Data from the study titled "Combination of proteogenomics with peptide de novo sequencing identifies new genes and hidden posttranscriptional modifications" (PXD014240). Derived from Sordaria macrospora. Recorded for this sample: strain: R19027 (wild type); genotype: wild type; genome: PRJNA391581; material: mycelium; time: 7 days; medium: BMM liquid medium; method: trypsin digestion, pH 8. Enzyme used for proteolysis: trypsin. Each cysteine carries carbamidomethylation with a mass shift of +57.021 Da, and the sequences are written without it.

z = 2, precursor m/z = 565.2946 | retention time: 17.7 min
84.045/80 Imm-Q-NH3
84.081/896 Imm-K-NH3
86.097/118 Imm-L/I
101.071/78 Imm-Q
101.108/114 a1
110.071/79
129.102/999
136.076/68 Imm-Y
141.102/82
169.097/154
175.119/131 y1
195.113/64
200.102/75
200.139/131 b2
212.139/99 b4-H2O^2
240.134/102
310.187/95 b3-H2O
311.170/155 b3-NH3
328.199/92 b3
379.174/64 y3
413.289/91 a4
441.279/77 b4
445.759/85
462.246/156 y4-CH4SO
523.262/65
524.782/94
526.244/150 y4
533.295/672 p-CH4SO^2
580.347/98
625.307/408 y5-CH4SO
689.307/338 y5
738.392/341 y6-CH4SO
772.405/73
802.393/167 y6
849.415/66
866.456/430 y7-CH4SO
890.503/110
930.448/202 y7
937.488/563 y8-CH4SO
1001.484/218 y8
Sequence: KAQIYFGM[+15.9949]R
Est. probability: 99%
Other contenders: none
Modifications: oxidation on M8
Theoretical neutral mass: 1128.5750 Da
Precursor error: -0.3 ppm
Bonds covered: 7 of 8
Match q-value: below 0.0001